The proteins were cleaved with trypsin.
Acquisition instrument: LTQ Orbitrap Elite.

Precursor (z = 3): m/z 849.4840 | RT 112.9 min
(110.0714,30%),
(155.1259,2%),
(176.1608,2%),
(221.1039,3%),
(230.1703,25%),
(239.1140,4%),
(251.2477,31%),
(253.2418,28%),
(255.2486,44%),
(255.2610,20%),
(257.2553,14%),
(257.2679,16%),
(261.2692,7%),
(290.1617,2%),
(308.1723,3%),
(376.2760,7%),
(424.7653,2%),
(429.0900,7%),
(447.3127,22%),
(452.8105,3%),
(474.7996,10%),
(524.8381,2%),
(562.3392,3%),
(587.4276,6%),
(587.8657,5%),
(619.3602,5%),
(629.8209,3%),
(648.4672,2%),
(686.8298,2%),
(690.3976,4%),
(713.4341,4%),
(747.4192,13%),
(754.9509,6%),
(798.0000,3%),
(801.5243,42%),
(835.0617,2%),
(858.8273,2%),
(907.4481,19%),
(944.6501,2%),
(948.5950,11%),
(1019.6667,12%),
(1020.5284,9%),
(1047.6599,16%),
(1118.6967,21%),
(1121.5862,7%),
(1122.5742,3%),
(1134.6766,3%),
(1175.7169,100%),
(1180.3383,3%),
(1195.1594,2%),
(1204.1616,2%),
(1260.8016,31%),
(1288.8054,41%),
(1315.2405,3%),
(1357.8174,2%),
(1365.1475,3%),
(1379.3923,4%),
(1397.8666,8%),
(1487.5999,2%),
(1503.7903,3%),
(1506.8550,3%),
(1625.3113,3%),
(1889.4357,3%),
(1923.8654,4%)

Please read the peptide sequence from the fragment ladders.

With a charge of 3+, the precursor at m/z 849.4840 amounts to 2545.430 Da as a neutral molecule.

Reading from the C-terminal end, the y series starts at water plus a proton (19.018):
y1 376.2760: +357.2582 = K(+229.16)
y2 447.3127: +71.0367 = A
y3 562.3392: +115.0265 = D
y4 619.3602: +57.0210 = G
y5 690.3976: +71.0374 = A
y6 747.4192: +57.0216 = G
y7 907.4481: +160.0289 = C(+57.02)
y8 1020.5284: +113.0803 = L/I
y9 1121.5862: +101.0578 = T
From the final y ion to the whole peptide (MH+): 1424.85 = a stretch that the mass alone does not identify

From a start of one proton (1.007), the b ions read from the N-terminal end:
b1 587.4276: +586.4203 = K(+229.16) with the terminal +229.16
b3 801.5243: +214.0967 = a gap, perhaps D + V
b4 948.5950: +147.0707 = F
b5 1047.6599: +99.0649 = V
b6 1118.6967: +71.0368 = A
b7 1175.7169: +57.0202 = G
b8 1288.8054: +113.0885 = L/I

Given the precursor mass, the b ion at 1288.8054 and the y ion at 1121.5862 break bonds that are 137.05 apart: H

What the steps support is [+229.1629]-K[+229.1629][214.0967 Da]FVAGLHTLC[+57.0215]GAGDAK[+229.1629]; they leave the rest open. Read L as L or I.

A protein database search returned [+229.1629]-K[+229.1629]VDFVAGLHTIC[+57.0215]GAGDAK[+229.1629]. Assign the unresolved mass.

214.0967: VD, 214.095 by calculation
Total: 2545.430 Da calculated, 2545.430 Da from the precursor.

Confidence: 99%
Labelled peaks:
376.2760	y_1
447.3127	y_2
562.3392	y_3
619.3602	y_4
690.3976	y_5
747.4192	y_6
907.4481	y_7
1020.5284	y_8
1121.5862	y_9
629.8209	y_10++
587.4276	b_1
801.5243	b_3
948.5950	b_4
474.7996	b_4++
1047.6599	b_5
1118.6967	b_6
1175.7169	b_7
1288.8054	b_8
713.4341	b_9++
754.9509	b_10-H2O++
1019.6667	a_5
1260.8016	a_8
221.1039	HT-H2O internal
239.1140	HT internal
308.1723	GLH internal
110.0714	immonium H
230.1703	cleaved tag